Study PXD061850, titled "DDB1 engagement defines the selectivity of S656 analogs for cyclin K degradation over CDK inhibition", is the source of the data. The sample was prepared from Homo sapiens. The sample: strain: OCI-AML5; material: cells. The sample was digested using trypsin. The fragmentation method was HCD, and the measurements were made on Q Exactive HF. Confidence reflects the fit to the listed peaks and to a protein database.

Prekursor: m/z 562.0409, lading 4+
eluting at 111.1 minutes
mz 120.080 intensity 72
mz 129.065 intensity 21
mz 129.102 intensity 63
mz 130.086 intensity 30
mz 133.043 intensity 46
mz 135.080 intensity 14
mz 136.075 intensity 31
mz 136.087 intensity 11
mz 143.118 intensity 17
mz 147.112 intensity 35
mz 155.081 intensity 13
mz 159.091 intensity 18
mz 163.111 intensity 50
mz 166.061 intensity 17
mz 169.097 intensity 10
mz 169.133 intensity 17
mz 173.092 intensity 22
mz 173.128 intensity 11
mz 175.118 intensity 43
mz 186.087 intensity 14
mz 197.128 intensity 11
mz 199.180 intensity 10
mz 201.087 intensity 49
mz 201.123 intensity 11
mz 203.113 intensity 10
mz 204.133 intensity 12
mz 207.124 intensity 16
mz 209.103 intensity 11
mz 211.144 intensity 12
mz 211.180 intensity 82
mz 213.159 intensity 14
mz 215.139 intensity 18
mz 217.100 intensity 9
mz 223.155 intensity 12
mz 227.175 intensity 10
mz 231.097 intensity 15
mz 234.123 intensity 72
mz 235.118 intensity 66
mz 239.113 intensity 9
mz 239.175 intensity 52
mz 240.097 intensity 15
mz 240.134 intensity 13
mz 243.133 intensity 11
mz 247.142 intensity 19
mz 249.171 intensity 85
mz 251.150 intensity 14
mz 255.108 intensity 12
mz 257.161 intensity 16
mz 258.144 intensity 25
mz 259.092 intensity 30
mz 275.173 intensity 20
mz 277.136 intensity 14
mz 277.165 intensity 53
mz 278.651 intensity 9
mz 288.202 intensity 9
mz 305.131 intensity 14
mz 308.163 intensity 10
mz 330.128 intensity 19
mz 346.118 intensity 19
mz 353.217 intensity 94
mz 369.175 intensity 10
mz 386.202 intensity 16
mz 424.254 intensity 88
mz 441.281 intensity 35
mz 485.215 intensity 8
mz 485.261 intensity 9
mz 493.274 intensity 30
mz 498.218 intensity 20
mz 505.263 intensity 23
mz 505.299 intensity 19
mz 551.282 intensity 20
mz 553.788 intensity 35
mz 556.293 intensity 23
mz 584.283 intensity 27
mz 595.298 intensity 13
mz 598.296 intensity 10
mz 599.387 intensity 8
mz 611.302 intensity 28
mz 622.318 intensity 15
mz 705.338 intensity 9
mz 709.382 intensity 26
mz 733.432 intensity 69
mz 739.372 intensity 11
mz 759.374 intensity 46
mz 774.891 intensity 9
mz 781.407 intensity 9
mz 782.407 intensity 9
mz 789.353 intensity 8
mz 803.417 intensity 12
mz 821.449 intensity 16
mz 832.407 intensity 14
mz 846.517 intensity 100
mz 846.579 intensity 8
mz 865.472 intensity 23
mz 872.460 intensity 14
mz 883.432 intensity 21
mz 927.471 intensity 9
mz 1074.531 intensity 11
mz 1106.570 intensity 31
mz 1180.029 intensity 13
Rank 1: [+26.0157]-LVNAC[+57.0215]LAEELPHIHAFEQK, probable
Modified residues: an acetaldehyde adduct on the N-terminus and carbamidomethylation on C5
Cleavages seen: 14 of 18
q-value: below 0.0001
Species: Homo sapiens
Neutral mass: 2244.134 Da
Marked peaks: 120.080: immonium F; 129.102: y1-H2O; 130.086: y1-NH3; 133.043: immonium C(cam); 147.112: y1; 211.180: a2; 239.175: b2; 257.161: y2-H2O; 258.144: y2-NH3; 275.173: y2; 330.128: int AEE; 346.118: int NAC[+57.0215]; 353.217: b3; 386.202: y3-H2O; 424.254: b4; 485.215: int HAFE; 485.261: int PHIH; 505.263: y8++; 551.282: y4; 553.788: y9++; 556.293: a5; 584.283: b5; 622.318: y5; 739.372: y12++; 759.374: y6; 774.891: y13++; 803.417: b14-H2O++; 872.460: y7; 1106.570: y9